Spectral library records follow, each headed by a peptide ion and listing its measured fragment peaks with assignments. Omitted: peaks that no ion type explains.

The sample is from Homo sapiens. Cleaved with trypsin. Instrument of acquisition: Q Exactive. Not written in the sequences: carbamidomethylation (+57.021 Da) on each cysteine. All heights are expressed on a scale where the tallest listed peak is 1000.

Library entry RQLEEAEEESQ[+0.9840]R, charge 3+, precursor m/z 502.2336
(175.119, 40) "y1+"|(201.087, 19) "int(EA)"|(241.082, 47) "int(EE-H2O)"|(259.093, 27) "int(EE)"|(285.168, 46) "b2+"|(304.162, 19) "y2+"
(370.255, 47) "a3+"|(391.194, 215) "y3+"|(398.252, 118) "b3+"|(499.298, 57) "a4+"|(520.237, 337) "y4+"|(527.294, 424) "b4+"
(628.342, 262) "a5+"|(631.265, 161) "y5-H2O+"|(649.279, 681) "y5+"|(656.337, 1000) "b5+"|(699.378, 215) "a6+"|(709.359, 44) "b6-H2O+"
(727.375, 524) "b6+"|(760.314, 253) "y6-H2O+"|(778.322, 441) "y6+"|(828.425, 148) "a7+"|(849.360, 222) "y7+"|(856.415, 364) "b7+"
Assignment confidence: 99%